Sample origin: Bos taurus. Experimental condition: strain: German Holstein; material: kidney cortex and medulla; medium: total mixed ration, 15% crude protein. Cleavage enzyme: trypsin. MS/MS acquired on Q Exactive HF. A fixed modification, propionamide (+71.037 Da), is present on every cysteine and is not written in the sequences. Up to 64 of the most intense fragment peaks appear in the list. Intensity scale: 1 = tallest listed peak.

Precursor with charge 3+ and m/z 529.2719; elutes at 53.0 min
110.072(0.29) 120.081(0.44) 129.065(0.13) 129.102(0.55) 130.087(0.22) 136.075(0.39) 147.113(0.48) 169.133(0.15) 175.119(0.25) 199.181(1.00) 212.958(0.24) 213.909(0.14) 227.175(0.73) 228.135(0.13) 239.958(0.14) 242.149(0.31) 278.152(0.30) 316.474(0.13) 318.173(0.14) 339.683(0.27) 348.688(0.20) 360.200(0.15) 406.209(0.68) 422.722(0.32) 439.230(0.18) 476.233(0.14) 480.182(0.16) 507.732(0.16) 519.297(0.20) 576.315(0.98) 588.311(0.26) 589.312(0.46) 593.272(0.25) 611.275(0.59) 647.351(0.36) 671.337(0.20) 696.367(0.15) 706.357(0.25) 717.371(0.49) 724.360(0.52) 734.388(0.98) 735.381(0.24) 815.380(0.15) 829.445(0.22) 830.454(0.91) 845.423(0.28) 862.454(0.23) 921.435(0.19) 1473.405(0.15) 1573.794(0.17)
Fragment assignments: 147.113 = y1; 278.152 = y2; 406.209 = y4; 519.297 = y5; 576.315 = y6; 647.351 = y7; 734.388 = y8; 862.454 = y9; 611.275 = b6; 724.360 = b7; 129.102 = y1-H2O; 130.087 = y1-NH3; 845.423 = y9-NH3; 422.722 = y9-H2O++; 480.182 = b5-H2O; 593.272 = b6-H2O; 706.357 = b7-H2O; 921.435 = b9-H2O; 696.367 = a7; 129.065 = internal AG; 199.181 = internal LI-CO; 227.175 = internal LI; 228.135 = internal GLG; 242.149 = internal IQ; 439.230 = internal TSHL; 110.072 = immonium H
Proposed peptide: DGTSHLIQSAGLGAMK (firm)
PTMs: none; Intensity explained: 63%; Cleavages seen: 9 of 15; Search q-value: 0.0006; Protein's organism: Bos taurus; Precursor neutral mass: 1584.794 Da; Residues the ladder does not order: D1-L6, G13-A14